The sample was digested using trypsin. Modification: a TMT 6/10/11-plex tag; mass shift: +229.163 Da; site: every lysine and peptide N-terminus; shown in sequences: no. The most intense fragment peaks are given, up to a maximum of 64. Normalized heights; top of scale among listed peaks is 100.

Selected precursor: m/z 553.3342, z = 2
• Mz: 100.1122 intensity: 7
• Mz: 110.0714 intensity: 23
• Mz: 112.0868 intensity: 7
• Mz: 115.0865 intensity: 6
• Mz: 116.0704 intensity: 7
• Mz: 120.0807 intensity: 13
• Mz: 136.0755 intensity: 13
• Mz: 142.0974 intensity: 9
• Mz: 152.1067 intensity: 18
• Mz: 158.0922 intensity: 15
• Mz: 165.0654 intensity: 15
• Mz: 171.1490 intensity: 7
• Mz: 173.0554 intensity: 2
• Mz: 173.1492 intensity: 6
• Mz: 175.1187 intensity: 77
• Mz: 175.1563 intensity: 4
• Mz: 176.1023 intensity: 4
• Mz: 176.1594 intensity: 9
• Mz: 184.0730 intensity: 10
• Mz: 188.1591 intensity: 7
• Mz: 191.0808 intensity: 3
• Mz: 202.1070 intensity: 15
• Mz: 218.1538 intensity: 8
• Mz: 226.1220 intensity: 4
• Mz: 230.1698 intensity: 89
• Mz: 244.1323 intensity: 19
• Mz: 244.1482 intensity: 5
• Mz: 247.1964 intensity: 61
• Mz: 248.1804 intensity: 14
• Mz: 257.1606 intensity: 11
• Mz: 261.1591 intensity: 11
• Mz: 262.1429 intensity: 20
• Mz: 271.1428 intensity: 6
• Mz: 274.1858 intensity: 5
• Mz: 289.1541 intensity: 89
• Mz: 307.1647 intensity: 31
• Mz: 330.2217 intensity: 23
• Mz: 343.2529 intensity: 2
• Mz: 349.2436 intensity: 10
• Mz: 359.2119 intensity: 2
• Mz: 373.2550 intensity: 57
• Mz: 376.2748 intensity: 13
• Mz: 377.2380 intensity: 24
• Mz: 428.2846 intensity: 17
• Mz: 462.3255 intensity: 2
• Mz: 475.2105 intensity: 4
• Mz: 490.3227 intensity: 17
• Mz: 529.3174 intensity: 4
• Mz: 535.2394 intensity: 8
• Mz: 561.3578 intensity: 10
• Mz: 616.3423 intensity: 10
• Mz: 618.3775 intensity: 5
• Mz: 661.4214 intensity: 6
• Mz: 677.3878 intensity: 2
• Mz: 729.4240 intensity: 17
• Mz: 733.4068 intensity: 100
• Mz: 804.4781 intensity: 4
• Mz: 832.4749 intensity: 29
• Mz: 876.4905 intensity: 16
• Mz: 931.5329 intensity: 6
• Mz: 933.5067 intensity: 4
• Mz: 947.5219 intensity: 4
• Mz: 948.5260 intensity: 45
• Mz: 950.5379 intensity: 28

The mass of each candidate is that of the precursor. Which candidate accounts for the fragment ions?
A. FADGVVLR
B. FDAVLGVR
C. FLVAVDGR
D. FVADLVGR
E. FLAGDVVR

Which one? E, FLAGDVVR. Number of matched b and y ions: 4 for A, 6 for B, 6 for C, 4 for D and 11 for E.

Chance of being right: 99%
Explained peaks: 112.09 = R-NH3 immonium | 120.08 = F immonium | 158.09 = y(1)-NH3 | 175.12 = y(1) | 230.17 = tag ion | 257.16 = y(2)-NH3 | 274.19 = y(2) | 349.24 = a(1) | 373.26 = y(3) | 377.24 = b(1) | 462.33 = a(2) | 490.32 = b(2) | 561.36 = b(3) | 616.34 = y(6) | 618.38 = b(4) | 729.42 = y(7) | 733.41 = b(5) | 804.48 = a(6) | 832.47 = b(6)